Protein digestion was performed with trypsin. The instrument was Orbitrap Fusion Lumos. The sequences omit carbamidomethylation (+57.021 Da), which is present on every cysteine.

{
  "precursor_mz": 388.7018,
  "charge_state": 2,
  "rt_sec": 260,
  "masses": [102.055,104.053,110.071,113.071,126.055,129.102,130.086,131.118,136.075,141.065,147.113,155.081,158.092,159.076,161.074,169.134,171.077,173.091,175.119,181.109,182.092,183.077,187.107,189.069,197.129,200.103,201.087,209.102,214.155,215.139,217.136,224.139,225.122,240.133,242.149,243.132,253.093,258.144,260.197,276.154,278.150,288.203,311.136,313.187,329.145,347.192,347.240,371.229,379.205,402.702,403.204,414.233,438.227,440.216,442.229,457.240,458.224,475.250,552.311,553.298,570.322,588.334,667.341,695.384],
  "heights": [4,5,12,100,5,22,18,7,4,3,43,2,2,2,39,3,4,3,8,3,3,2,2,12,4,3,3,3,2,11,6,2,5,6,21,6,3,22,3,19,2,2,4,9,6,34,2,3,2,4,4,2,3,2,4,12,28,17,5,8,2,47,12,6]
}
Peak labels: 588.334 -> y5; 147.113 -> y1; 161.074 -> a2; 347.192 -> y3; 458.224 -> y4-17; 129.102 -> y1-18; 258.144 -> y2-18; 242.149 -> int LQ; 276.154 -> y2; 130.086 -> y1-17; 475.250 -> y4; 189.069 -> b2; 457.240 -> y4-18; 313.187 -> int LQA; 329.145 -> int QAE; 104.053 -> M immonium; 102.055 -> E immonium; 442.229 -> int LQAE; 311.136 -> int QAE-18; 201.087 -> int AE; 173.091 -> int AE-28; 200.103 -> int QA; 214.155 -> int LQ-28; 183.077 -> int AE-18; 570.322 -> y5-18
Ranking: {"GMLQAEK": 0.98}
Mods: none
Formula: C32H57N9O11S
Theoretical neutral mass: 775.3898 Da
Error: -1.0 ppm
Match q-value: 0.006
Observed mass: 775.389 Da